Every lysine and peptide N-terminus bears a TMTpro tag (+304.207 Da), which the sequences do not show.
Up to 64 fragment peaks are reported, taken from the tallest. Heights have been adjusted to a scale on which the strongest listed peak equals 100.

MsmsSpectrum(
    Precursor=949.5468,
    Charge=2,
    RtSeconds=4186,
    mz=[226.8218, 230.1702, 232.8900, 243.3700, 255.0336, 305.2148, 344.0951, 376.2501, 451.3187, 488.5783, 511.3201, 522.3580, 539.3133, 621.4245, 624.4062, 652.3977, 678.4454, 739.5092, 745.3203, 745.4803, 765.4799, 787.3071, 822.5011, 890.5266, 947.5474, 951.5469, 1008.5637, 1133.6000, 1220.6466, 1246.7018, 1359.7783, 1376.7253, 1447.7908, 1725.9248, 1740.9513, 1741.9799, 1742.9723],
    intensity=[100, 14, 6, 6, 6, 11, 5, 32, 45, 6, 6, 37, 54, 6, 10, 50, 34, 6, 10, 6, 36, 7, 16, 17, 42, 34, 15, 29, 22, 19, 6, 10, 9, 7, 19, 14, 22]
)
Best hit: AYILGEGPDGVAK
Probability: 99%
Modified residues: only the fixed ones
Molecular formula: C74[13C]14H142N16[15N]4O25
Theoretical neutral mass: 1897.0806 Da
Intensity explained: 69%
Neutral mass: 1897.079 Da
Interpreted peaks: [(451.3187, "y1"), (522.3580, "y2"), (621.4245, "y3"), (678.4454, "y4"), (890.5266, "y6"), (947.5474, "y7"), (1133.6000, "y9"), (1246.7018, "y10"), (1359.7783, "y11"), (376.2501, "b1"), (539.3133, "b2"), (652.3977, "b3"), (765.4799, "b4"), (822.5011, "b5"), (951.5469, "b6"), (1008.5637, "b7"), (1220.6466, "b9"), (1376.7253, "b11"), (511.3201, "a2"), (624.4062, "a3"), (305.2148, "intact tag")]

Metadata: Protease used: trypsin. Acquisition instrument: Orbitrap Fusion Lumos.